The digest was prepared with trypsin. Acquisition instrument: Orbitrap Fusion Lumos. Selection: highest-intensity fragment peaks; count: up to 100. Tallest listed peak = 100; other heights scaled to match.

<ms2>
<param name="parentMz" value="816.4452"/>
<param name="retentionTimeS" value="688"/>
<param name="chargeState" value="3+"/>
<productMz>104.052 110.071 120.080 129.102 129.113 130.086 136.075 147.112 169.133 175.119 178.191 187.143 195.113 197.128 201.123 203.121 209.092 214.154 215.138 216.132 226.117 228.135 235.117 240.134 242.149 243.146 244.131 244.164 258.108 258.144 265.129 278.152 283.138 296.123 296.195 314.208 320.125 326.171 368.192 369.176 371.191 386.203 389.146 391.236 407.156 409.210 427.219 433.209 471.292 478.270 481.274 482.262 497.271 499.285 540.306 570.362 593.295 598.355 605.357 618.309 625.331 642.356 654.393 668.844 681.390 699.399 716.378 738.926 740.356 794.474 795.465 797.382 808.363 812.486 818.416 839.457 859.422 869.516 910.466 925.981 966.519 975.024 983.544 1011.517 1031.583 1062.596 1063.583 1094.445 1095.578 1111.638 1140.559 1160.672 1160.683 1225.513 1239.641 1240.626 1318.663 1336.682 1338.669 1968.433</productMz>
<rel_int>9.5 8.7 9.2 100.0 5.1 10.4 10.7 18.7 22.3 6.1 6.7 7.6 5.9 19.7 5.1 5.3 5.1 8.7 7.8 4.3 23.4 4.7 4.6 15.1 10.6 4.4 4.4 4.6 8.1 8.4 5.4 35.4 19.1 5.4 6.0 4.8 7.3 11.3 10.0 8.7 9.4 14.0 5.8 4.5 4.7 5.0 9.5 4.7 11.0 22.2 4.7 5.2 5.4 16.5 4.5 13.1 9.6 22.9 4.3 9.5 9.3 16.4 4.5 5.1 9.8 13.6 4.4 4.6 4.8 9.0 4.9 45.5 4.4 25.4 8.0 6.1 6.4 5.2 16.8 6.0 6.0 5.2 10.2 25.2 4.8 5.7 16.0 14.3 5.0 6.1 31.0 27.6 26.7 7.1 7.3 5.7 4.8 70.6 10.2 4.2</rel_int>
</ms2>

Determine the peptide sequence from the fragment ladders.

The precursor's neutral mass is 2446.314 Da, given m/z 816.4452 and charge 3+.

y fragments, read from the C-terminus, starting with one water and one proton (19.018):
y1 147.112: +128.094 = K
y2 278.152: +131.040 = M
y3 391.236: +113.084 = L/I
y4 478.270: +87.034 = S
y5 593.295: +115.025 = D
y6 740.356: +147.061 = F
y7 797.382: +57.026 = G
y8 910.466: +113.084 = L/I
y9 1011.517: +101.051 = T
y10 1140.559: +129.042 = E
y11 1239.641: +99.082 = V
y12 1336.682: +97.041 = P
Taking the last y ion from MH+ leaves 1110.64 = a stretch that the mass alone does not identify

The b-ion series, read from the N-terminus, with a start of 1.007 (one proton):
b2 258.144: +257.137 = a mass that would fit E + K, or R + T
b3 386.203: +128.059 = Q
b4 499.285: +113.082 = L/I
b5 598.355: +99.070 = V
b6 699.399: +101.044 = T
b7 812.486: +113.087 = L/I
b8 869.516: +57.030 = G
b9 983.544: +114.028 = N
b10 1111.638: +128.094 = K

These singly charged ions give only part of the sequence: [257.137]QLVTLGNKPVETLGFDSLMK. I and L are not distinguished.

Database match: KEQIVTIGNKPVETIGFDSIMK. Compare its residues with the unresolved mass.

KE accounts for the 257.137 gap (calc. 257.138).
Whole peptide: calculated 2446.314 Da, measured 2446.314.

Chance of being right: 99%
Interpreted peaks:
104.052,M immonium
120.080,F immonium
129.102,y1-18
130.086,y1-17
147.112,y1
169.133,int(PV-28)
187.143,int(TI-28)
197.128,int(PV)
201.123,int(VT)
214.154,int(QI-28)
215.138,int(TI)
240.134,b2-18
242.149,int(QI)
243.146,int(NK)
258.108,int(EQ)
258.144,b2
278.152,y2
296.195,int(IVT-18)
314.208,int(IVT)
320.125,int(GFD)
326.171,int(PVE)
368.192,b3-18
369.176,b3-17
371.191,int(EQI)
386.203,b3
391.236,y3
407.156,int(GFDS)
427.219,int(PVET)
433.209,int(IGFD)
471.292,a4
478.270,y4
481.274,b4-18
482.262,b4-17
499.285,b4
540.306,int(PVETI)
570.362,a5
593.295,y5
598.355,b5
654.393,b12^2+
668.844,y12^2+
681.390,b6-18
699.399,b6
740.356,y6
794.474,b7-18
795.465,b7-17
797.382,y7
812.486,b7
818.416,y15^2+
869.516,b8
910.466,y8
966.519,b9-17
975.024,y18^2+
983.544,b9
1011.517,y9
1031.583,y19^2+
1095.578,y20^2+
1111.638,b10
1140.559,y10
1239.641,y11
1318.663,y12-18
1336.682,y12